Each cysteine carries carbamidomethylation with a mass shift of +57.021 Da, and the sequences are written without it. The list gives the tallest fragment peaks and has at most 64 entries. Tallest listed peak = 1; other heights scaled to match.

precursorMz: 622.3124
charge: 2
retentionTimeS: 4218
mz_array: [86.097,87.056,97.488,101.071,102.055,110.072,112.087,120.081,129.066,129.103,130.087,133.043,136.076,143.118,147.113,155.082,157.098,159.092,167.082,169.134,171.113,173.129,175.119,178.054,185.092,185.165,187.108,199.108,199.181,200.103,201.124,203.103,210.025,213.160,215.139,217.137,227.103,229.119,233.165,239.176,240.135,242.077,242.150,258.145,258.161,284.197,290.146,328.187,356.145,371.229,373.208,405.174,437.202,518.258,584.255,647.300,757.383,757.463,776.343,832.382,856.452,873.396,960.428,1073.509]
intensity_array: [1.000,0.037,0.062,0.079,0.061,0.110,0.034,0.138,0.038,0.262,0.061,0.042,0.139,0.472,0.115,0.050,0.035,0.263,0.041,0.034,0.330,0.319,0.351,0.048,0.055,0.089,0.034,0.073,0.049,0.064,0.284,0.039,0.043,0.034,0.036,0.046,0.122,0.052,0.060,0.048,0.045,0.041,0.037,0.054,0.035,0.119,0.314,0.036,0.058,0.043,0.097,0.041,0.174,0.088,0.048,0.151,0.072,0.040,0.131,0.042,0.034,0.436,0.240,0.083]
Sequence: GLLSPEELDDR (confidence 0.99)
Monoisotopic mass: 1242.6092 Da
Measured neutral mass: 1242.610 Da
Specificity: one end was not made by the enzyme
Residues the ladder does not order: G1-L2
Assignments: y1 (175.119) | y2 (290.146) | y3 (405.174) | y4 (518.258) | y5 (647.300) | y6 (776.343) | y7 (873.396) | y7 2+ (437.202) | y8 (960.428) | y9 (1073.509) | b2 (171.113) | b3 (284.197) | b4 (371.229) | a2 (143.118) | int(SP-CO) (157.098) | int(SP-H2O) (167.082) | int(LS-CO) (173.129) | int(SP) (185.092) | int(PE-CO) (199.108) | int(LS) (201.124) | int(PE) (227.103) | int(LD) (229.119) | int(PEE) (356.145) | int(PEELD) (584.255) | Imm-L/I (86.097) | Imm-E (102.055) | Imm-R-NH3 (112.087)

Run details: The enzyme used for digestion was trypsin. MS/MS on Q Exactive, fragmentation by HCD.